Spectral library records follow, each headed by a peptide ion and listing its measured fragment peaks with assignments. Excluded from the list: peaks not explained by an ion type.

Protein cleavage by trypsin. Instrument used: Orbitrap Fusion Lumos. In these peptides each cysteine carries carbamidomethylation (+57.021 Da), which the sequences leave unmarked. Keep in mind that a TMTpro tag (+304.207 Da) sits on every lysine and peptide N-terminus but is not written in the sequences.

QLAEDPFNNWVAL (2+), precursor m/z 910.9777
[159.0915,18] [imm. W]; [229.0934,4] [internal NN]; [359.1723,8] [internal PFN]; [433.2738,10] [b1]; [473.2145,8] [internal PFNN]; [546.3588,12] [b2];
[617.3960,14] [b3]; [746.4371,31] [b4]; [843.4543,3] [b5-H2O]; [844.4455,3] [b5-NH3]; [861.4633,100] [b5]; [958.5182,4] [b6];
[1077.5856,4] [a7]; [1105.5876,15] [b7]; [1219.6332,7] [b8]; [1333.6719,15] [b9]
Chance of being right: 0.99

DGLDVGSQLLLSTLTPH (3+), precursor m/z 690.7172
[110.0710,6] [imm. H]; [156.0764,31] [y1]; [216.0978,4] [internal SQ]; [235.1184,25] [y2-H2O]; [253.1288,65] [y2]; [255.1084,6] [internal GSQ-H2O];
[273.1179,9] [internal GSQ]; [354.1764,13] [y3]; [477.2626,10] [b2]; [590.3455,15] [b3]; [655.3364,11] [y6]; [705.3721,100] [b4];
[768.4250,9] [y7]; [776.4436,5] [a5]; [804.4409,38] [b5]; [861.4603,23] [b6]; [881.5021,7] [y8]; [930.4857,12] [b7-H2O];
[948.4940,8] [b7]; [1058.5411,4] [b8-H2O]; [1076.5520,19] [b8]; [1189.6300,9] [b9]
Chance of being right: 0.99

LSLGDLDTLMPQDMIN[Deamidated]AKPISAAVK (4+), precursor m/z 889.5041
[226.1184,14] [internal PQ]; [229.1180,7] [internal DL]; [305.2159,14] [cleaved tag]; [341.1455,40] [internal PQD]; [418.2969,23] [b1]; [440.2516,7] [internal PISAA];
[451.3198,57] [y1]; [472.1854,29] [internal MPQD]; [504.3487,11] [internal AK]; [505.3297,22] [b2]; [550.3900,24] [y2]; [585.2696,12] [internal PQDMI];
[618.4164,26] [b3]; [619.3722,14] [internal N[Deamidated]AK]; [621.4269,26] [y3]; [675.4357,15] [b4]; [692.4615,15] [y4]; [711.4694,16] [y8++];
[746.9873,65] [y9++]; [779.4949,27] [y5]; [790.4617,100] [b5]; [804.5020,58] [y10++]; [861.0424,21] [y11++]; [903.5458,30] [b6];
[926.5713,10] [y12++]; [984.0790,15] [y13++]; [989.6311,50] [y7]; [1018.5701,31] [b7]; [1087.6306,7] [y15-H2O++]; [1096.6328,61] [y15++];
[1101.6085,35] [b8-H2O]; [1119.6230,34] [b8]; [1214.6991,9] [b9-H2O]; [1232.7062,32] [b9]; [1363.7441,31] [b10]
Chance of being right: 0.98

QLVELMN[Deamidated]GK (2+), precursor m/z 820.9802
[433.2720,34] [b1]; [451.3215,64] [y1]; [508.3400,100] [y2]; [546.3561,49] [b2]; [623.3629,31] [y3]; [754.4075,31] [y4];
[774.4631,32] [b4]; [887.5452,34] [b5]; [996.5334,28] [y6]; [1133.6146,32] [b7]
Chance of being right: 0.99

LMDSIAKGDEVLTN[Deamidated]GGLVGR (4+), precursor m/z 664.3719
[175.1184,6] [y1]; [215.1378,4] [internal LT]; [229.1178,3] [internal EV]; [232.1397,6] [y2]; [245.0755,3] [internal DE]; [302.0971,5] [internal GDE];
[305.2134,16] [cleaved tag]; [314.1808,3] [y3-NH3]; [331.2077,9] [y3]; [387.7080,9] [y8++]; [390.3017,3] [a1]; [418.2972,21] [b1];
[435.2429,5] [y9-H2O++]; [501.3116,11] [y5]; [504.3445,11] [internal AK]; [549.3370,13] [b2]; [558.3334,65] [y6]; [561.3661,4] [internal AKG];
[605.3550,12] [internal KGD]; [673.3600,74] [y7]; [675.4014,8] [b7-H2O++]; [676.3932,26] [internal AKGD]; [684.4119,39] [b7++]; [712.9214,11] [b8++];
[733.3851,39] [b4-H2O]; [751.3954,77] [b4]; [756.3957,7] [y8-H2O]; [770.4359,37] [b9++]; [774.4067,93] [y8]; [834.9565,100] [b10++];
[864.4769,13] [b5]; [869.4805,11] [y9-H2O]; [884.4910,38] [b11++]; [887.4894,34] [y9]; [935.5137,5] [b6]; [941.0302,5] [b12++];
[952.5452,4] [y16++]; [986.5580,5] [y10]; [1115.6102,3] [y11]; [1287.6421,3] [y13]
Chance of being right: 0.99